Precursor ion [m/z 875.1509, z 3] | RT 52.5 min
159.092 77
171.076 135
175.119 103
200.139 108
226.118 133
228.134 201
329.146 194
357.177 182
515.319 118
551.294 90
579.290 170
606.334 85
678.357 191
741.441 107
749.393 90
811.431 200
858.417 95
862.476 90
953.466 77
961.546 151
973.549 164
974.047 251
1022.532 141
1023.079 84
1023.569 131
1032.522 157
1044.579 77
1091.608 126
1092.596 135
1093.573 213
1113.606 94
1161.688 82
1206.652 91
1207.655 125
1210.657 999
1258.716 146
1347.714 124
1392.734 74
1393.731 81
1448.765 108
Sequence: AEQLHVALVTLTHPSGEVWGPLIR
Confidence in the match: 0.99
Monoisotopic mass: 2622.4282 Da
Precursor error: +1.0 ppm
Matched intensity: 57%
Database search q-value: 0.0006
Interpreted peaks: 159.09: immonium W; 175.12: y1; 329.15: b3; 551.29: a5; 579.29: b5; 678.36: b6; 741.44: y6; 749.39: b7; 862.48: b8; 961.55: b9; 973.55: y18^2; 974.05: y18^2 isotope; 1023.08: y19^2; 1044.58: b10-18; 1091.61: y20^2; 1113.61: y10; 1210.66: y11; 1258.72: b12-18; 1347.71: y12; 1448.77: y13

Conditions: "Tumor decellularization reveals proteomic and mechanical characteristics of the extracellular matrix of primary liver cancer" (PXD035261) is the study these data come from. The sample analysed here came from Homo sapiens. The peptides come from proteins digested with trypsin. Spectra were acquired by HCD fragmentation; the instrument was Orbitrap Fusion Lumos.